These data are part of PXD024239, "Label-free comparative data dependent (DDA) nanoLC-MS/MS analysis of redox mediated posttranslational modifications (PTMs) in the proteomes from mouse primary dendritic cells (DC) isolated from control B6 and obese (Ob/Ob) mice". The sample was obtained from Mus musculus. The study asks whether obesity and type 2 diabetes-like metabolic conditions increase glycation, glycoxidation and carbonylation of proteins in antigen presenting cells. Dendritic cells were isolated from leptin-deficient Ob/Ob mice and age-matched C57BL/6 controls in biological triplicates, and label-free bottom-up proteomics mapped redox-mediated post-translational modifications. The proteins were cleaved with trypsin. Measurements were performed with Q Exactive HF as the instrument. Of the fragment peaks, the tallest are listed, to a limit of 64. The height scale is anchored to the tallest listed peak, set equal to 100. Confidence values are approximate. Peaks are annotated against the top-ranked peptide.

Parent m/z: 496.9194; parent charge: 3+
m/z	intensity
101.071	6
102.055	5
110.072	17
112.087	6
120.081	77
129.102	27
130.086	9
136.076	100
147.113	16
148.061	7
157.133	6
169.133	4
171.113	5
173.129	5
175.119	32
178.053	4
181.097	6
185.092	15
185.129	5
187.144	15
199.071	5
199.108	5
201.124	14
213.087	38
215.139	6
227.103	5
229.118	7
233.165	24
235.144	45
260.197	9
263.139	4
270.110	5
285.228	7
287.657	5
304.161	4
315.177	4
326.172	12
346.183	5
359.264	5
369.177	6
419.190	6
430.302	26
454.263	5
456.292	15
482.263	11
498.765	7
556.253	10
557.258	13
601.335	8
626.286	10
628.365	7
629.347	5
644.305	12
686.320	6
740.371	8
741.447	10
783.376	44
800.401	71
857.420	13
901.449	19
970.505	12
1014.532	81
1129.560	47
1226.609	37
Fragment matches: 102.055 = E immonium, 112.087 = R-NH3 immonium, 136.076 = Y immonium, 171.113 = int(TP-CO), 175.119 = y1, 181.097 = int(TP-H2O), 185.092 = int(PD-CO), 187.144 = int(LT-CO), 199.108 = int(TP), 201.124 = int(DL-CO), 213.087 = int(PD), 215.139 = int(LT), 227.103 = int(PE), 229.118 = int(DL), 235.144 = a2, 263.139 = b2, 287.657 = y4 2+, 326.172 = int(PDL), 498.765 = y8-H2O 2+, 626.286 = int(PEENR), 686.320 = y5-NH3, 783.376 = y6-NH3, 800.401 = y6, 901.449 = y7, 1014.532 = y8, 1129.560 = y9, 1226.609 = y10
Interpretation: VYPDLTPEENRR
Probability correct: 0.99
Elemental formula: C64H101N19O22 | Matched intensity: 61% | Backbone bonds with an ion: 7 of 11 | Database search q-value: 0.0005 | From protein: 5'-3' exoribonuclease 2 (Xrn2, Q9DBR1) | Location: 665-676 | Species: Mus musculus | Cleavage: one end was not made by the enzyme | Order not shown by the fragments: V1-Y2, P7-E8, E9-R11